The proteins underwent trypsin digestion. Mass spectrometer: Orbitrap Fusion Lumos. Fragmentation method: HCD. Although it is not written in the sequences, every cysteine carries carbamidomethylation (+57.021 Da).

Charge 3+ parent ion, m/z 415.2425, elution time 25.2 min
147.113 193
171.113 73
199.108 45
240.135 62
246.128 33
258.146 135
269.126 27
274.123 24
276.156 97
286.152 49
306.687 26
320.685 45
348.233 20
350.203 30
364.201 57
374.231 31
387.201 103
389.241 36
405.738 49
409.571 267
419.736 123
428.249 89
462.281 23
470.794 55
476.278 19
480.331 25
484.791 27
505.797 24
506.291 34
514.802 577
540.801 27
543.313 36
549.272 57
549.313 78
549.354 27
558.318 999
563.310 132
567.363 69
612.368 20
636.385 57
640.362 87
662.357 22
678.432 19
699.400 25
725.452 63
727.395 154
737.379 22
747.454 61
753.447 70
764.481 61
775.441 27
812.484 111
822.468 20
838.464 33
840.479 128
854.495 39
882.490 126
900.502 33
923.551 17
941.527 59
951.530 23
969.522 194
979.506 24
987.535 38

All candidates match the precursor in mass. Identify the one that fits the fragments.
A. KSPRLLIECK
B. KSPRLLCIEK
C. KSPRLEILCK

KSPRLLCIEK, listed as B.

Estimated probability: 90%
Peak labels:
m/z 147.113: y1
m/z 276.156: y2
m/z 389.241: y3
m/z 549.272: y4
m/z 662.357: y5
m/z 775.441: y6
m/z 514.802: y8^2
m/z 558.318: y9^2
m/z 348.233: b6^2
m/z 428.249: b7^2
m/z 484.791: b8^2
m/z 549.313: b9^2
m/z 258.146: y2-18
m/z 505.797: y8-18^2
m/z 506.291: y8-17^2
m/z 199.108: b2-17
m/z 678.432: b6-17
m/z 838.464: b7-17
m/z 419.736: b7-17^2
m/z 476.278: b8-17^2
m/z 540.801: b9-17^2
m/z 409.571: prec-17^3
m/z 246.128: internal-LC-28
m/z 274.123: internal-LC
m/z 480.331: internal-PRLL
m/z 543.313: internal-RLLC
m/z 640.362: internal-PRLLC
m/z 753.447: internal-PRLLCI